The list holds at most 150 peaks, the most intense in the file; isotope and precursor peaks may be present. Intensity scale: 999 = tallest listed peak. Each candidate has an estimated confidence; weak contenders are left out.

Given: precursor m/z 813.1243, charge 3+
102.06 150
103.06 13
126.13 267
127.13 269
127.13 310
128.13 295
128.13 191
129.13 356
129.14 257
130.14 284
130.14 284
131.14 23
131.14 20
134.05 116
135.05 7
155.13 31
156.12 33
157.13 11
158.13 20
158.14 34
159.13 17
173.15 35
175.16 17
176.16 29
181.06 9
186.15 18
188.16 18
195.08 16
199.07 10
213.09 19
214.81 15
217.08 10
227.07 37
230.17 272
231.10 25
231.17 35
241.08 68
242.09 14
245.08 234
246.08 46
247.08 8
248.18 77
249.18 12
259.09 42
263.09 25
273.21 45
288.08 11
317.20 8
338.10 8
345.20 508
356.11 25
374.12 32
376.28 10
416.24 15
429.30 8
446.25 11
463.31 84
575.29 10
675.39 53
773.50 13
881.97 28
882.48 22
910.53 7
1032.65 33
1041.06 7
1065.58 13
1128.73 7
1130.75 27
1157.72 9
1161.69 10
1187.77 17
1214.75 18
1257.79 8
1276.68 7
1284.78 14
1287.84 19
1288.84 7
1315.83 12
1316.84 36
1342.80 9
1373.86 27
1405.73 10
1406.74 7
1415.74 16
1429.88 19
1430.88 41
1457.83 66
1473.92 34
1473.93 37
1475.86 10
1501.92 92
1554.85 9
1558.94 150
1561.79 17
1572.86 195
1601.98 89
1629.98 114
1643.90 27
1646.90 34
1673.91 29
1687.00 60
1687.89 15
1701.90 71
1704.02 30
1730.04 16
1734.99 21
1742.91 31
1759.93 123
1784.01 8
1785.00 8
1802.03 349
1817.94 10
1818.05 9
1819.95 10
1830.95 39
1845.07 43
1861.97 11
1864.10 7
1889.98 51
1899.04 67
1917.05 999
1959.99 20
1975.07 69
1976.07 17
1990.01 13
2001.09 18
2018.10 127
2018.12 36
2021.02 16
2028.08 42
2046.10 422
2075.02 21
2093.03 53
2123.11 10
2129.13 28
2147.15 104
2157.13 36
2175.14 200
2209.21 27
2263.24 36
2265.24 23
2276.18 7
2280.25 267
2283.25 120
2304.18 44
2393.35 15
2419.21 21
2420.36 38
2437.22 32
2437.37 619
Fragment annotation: 102.06 immonium E, 103.06 immonium E isotope, 126.13 tag reporter, 127.13 tag reporter, 127.13 tag reporter, 128.13 tag reporter, 128.13 tag reporter, 129.13 tag reporter, 129.14 tag reporter, 130.14 tag reporter, 130.14 tag reporter, 131.14 tag reporter, 131.14 tag reporter, 230.17 cleaved tag, 231.17 cleaved tag isotope, 317.20 b1, 376.28 y1, 446.25 b2, 463.31 y2, 575.29 b3, 675.39 y4, 1032.65 y5, 1161.69 y6, 1276.68 b7, 1405.73 b8, 1406.74 b8 isotope, 1629.98 y8-H2O, 1845.07 y10-H2O, 1975.07 b11, 1976.07 b11 isotope, 2437.37 precursor
Suggested sequence: (tmt)-SEENTK(tmt)EEK(tmt)PDSK(tmt) - very likely, 90%
Chemical formula: C93[13C]16H181N21[15N]4O36 | Calculated mass: 2436.3519 Da | Bond coverage: 8 of 12

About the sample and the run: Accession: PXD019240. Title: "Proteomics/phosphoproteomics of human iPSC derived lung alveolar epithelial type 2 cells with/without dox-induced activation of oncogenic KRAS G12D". The sample derives from Homo sapiens. Tryptic digestion, TMT 10-plex labelling of eight samples, pooling, basic reversed-phase HPLC into 12 fractions; each fraction analysed directly for proteome and after phosphopeptide enrichment; HCD on Q Exactive HF-X; MaxQuant/Andromeda peak lists. Conditions of this sample: strain: iPSC line with NKX2-1 GFP and SFTPC tdTomato reporters; material: iPSC-derived alveolar epithelial type 2 cells; genotype: doxycycline-inducible KRAS G12D in AAVS1; extract: whole proteome; tmt mix: doxycycline vs vehicle. The enzyme used for digestion was trypsin. Note that the instrument was Q Exactive HF-X. Fragment m/z values are singly charged equivalents where a charge could be assigned, and as recorded otherwise.